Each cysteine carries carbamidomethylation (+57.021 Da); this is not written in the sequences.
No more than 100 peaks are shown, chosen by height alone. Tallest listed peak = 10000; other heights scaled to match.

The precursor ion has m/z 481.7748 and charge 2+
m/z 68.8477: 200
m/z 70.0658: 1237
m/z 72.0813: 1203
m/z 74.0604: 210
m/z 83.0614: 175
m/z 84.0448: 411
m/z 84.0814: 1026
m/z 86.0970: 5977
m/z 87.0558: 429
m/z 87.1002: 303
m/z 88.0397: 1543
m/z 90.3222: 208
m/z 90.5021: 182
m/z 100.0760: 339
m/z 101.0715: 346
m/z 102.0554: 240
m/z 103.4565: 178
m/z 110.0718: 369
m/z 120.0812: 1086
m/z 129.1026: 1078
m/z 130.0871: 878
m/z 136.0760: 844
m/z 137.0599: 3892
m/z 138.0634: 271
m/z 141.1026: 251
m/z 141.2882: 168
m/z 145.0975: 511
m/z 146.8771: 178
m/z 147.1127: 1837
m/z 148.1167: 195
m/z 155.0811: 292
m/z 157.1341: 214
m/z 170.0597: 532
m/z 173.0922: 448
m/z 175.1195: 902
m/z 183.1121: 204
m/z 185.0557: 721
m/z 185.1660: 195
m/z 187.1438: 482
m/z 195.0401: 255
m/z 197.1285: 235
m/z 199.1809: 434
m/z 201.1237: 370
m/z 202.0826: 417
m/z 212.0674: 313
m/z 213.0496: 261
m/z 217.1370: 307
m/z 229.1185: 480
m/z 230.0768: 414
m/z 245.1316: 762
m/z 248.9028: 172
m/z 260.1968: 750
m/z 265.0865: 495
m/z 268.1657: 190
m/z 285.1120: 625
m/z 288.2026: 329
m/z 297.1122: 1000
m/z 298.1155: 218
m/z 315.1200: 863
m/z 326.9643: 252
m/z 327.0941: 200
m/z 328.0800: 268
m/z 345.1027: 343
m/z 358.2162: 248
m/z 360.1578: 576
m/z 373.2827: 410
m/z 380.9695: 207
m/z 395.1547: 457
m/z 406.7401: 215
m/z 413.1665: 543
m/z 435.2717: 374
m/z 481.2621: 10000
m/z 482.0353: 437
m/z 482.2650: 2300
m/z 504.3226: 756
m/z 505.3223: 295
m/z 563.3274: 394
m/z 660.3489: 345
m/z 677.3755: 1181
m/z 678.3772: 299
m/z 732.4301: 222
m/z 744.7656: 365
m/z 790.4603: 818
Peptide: ATLNQFLR
Confidence: 0.99
Alternatives: none in contention
Molecular formula: C43H71N13O12 | Calculated mass: 961.5345 Da | Precursor error: +0.6 ppm | Backbone bonds with an ion: 6 of 7 | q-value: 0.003 | From protein: Uncharacterized protein (BN1205_027560, B6KRG4) | Position in protein: 1155-1162 | Measured neutral mass: 961.535 Da | Stretches of unproven order: A1-T2
Labelled peaks: 74.0604 [imm T], 84.0448 [imm Q-NH3], 86.0970 [imm L/I], 87.0558 [imm N], 87.1002 [imm L/I 13C], 101.0715 [imm Q], 120.0812 [imm F], 145.0975 [a2], 155.0811 [b2-H2O], 173.0922 [b2], 175.1195 [y1], 268.1657 [b3-H2O], 288.2026 [y2], 435.2717 [y3], 563.3274 [y4], 660.3489 [y5-NH3], 677.3755 [y5], 678.3772 [y5 13C], 790.4603 [y6]

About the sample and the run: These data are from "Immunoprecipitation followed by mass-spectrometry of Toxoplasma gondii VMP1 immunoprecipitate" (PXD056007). The origin of the sample is Toxoplasma gondii RH. Sample conditions: strain: RH TIR1; material: tachyzoites grown in human foreskin fibroblasts; genotype: VMP1 auxin-inducible degron, HA-tagged; treatment: no auxin (IAA); time: 48 h post-infection; extract: anti-HA immunoprecipitate. The protease used was trypsin. Run on Q Exactive HF, fragmented with HCD.